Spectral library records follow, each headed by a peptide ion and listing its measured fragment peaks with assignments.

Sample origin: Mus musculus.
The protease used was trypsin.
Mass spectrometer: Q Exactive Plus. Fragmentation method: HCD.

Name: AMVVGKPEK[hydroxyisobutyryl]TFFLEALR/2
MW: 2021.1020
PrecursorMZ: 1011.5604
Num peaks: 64
110.071 8
120.081 16 immonium F
127.086 6
129.103 43
136.076 12
149.811 28
149.826 10
158.092 5 y1-NH3+
170.117 16
171.149 7 int VV-CO
173.475 12
175.091 25 a2+
175.119 17 y1+
186.124 32 int GK
187.145 18
199.143 5 int VV
199.181 13
201.123 4
203.086 65 b2+
213.159 5
227.102 5 int PE
235.983 5
236.820 5
241.154 5
255.882 4
257.133 11
285.194 12 int VGK
302.154 58 b3+
310.211 5
330.167 6
359.177 7
359.239 11 y3+
441.237 10 int PEK[hydroxyisobutyryl]
718.893 11 y11++
726.331 4
743.348 5
774.435 4 y12-NH3++
783.451 6
873.484 8
895.519 6 y7+
946.547 6
967.938 5
996.556 15 y8+
1028.301 5
1159.204 5
1189.518 4
1209.637 4
1210.678 14 y9+
1248.576 5
1339.719 10 y10+
1392.722 5
1403.740 5 b12-H2O+
1404.208 5
1418.764 7 y11-H2O+
1436.779 100 y11+
1439.804 6
1460.714 5
1564.868 8 y12+
1621.909 14 y13+
1699.191 4
1721.025 5
1860.238 5
1906.626 4
1935.231 12
How sure: 90%

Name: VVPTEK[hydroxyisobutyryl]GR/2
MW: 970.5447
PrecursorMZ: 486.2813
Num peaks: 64
110.072 2
116.071 2
129.103 3
143.118 44
152.107 3
158.093 3 y1-NH3+
159.077 2
170.118 11
171.113 23 int PT-CO
171.150 51 a2+
175.120 13 y1+
181.098 3 int PT-H2O
187.071 2
187.088 1
187.145 5
199.109 8 int PT
199.144 12 b2+
228.135 2
230.130 2
232.141 5 y2+
274.188 9
309.185 1
310.140 3 int PTE-H2O
326.172 3 int EK[hydroxyisobutyryl]-H2O
328.151 2 int PTE
329.185 1
344.184 3 int EK[hydroxyisobutyryl]
378.208 4 y6-H2O++
383.194 2 int EK[hydroxyisobutyryl]G-H2O
384.208 2
387.212 51 y6++
401.204 4 int EK[hydroxyisobutyryl]G
403.231 6
429.248 3 y3-NH3+
445.228 1 int TEK[hydroxyisobutyryl]
446.274 16 y3+
456.745 3
475.289 5
514.286 1
530.316 5
531.308 2
542.284 2 int PTEK[hydroxyisobutyryl]
557.306 3 y4-H2O+
575.317 35 y4+
599.363 1
600.335 1
617.365 16
632.337 2
658.355 7 y5-H2O+
659.347 2
676.365 81 y5+
686.349 9
729.396 3
732.410 2
746.406 5
755.407 5 y6-H2O+
756.397 6 y6-NH3+
768.390 1
773.418 100 y6+
785.421 4
786.401 2
801.461 2
803.429 85
902.503 2
How sure: 90%

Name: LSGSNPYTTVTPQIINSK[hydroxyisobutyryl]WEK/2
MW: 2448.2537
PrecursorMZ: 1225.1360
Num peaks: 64
136.076 13 immonium Y
145.061 11 int SG
170.118 24
173.129 10 a2+
173.478 29
183.113 23 b2-H2O+
187.144 14
201.124 22 b2+
202.083 14 int SN
226.120 46 int PQ
233.129 58 int PY-CO
240.136 19 b3-H2O+
253.119 21
258.146 12 b3+
259.104 11 int GSN
261.123 45 int PY
276.156 13 y2+
302.172 13 int SK[hydroxyisobutyryl]
316.130 9 int WE
327.167 15 b4-H2O+
328.126 21
339.203 43 int PQI
344.160 44 int PYT-H2O
346.138 17 int SGSN
362.171 49 int PYT
373.227 11
396.185 11
398.207 9 int NSK[hydroxyisobutyryl]-H2O
414.199 12
416.214 20 int NSK[hydroxyisobutyryl]
424.185 20
427.200 21
440.252 14 int TPQI
442.194 19 b5-NH3+
445.209 28 y3-NH3+
452.287 24 int PQII
459.222 9 b5+
462.235 32 y3+
463.224 20 int PYTT
544.277 17
553.339 13
559.253 12
562.294 10
636.344 10
663.330 12
676.370 26 y4+
731.345 10
754.393 9
763.399 42 y5+
802.387 11 b8-H2O+
860.425 13 y6-NH3+
867.509 10
877.446 55 y6+
885.426 10
903.425 9 b9-H2O+
990.523 46 y7+
1103.597 11
1104.603 18
1231.678 9 y9+
1328.726 100 y10+
1429.774 49 y11+
1528.838 9 y12+
1629.894 14 y13+
1935.393 15
How sure: 90%

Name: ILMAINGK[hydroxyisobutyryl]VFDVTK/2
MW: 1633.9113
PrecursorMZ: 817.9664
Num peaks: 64
104.053 11 immonium M
129.103 8 y1-H2O+
130.086 5 y1-NH3+
147.114 8 y1+
152.107 6
157.134 8 int AI-CO
169.134 5
170.118 24
173.486 8
175.090 13 int MA-CO
185.129 6 int AI
187.108 4
187.145 11
199.181 80 a2+
201.124 4 int VT
203.086 19 int MA
217.138 8 int LM-CO
227.176 100 b2+
228.134 4 int IN
230.150 3 y2-H2O+
245.132 13 int LM
248.162 23 y2+
253.192 3
272.162 9 int GK[hydroxyisobutyryl]
285.158 4 int ING
298.212 8
299.172 3 int AIN
313.195 9
314.205 4
316.170 35 int LMA
340.206 3 b3-H2O+
347.230 13 y3+
358.217 34 b3+
362.172 9 int VFD
368.194 4
369.179 7
371.230 6 int GK[hydroxyisobutyryl]V
386.204 34 int NGK[hydroxyisobutyryl]
401.258 11 a4+
429.254 19 b4+
462.257 20 y4+
468.248 7
485.277 15 int NGK[hydroxyisobutyryl]V
499.290 3 int INGK[hydroxyisobutyryl]
576.306 4 int K[hydroxyisobutyryl]VFD
609.326 39 y5+
615.320 5
633.330 4
669.403 3
701.369 4
708.397 22 y6+
747.372 5
800.440 3
922.535 9 y7+
979.549 27 y8+
1076.560 9 y9-NH3+
1093.588 41 y9+
1104.587 3
1206.680 19 y10+
1207.667 12
1208.685 3
1260.694 3 y11-NH3+
1277.721 16 y11+
1408.759 9 y12+
How sure: 90%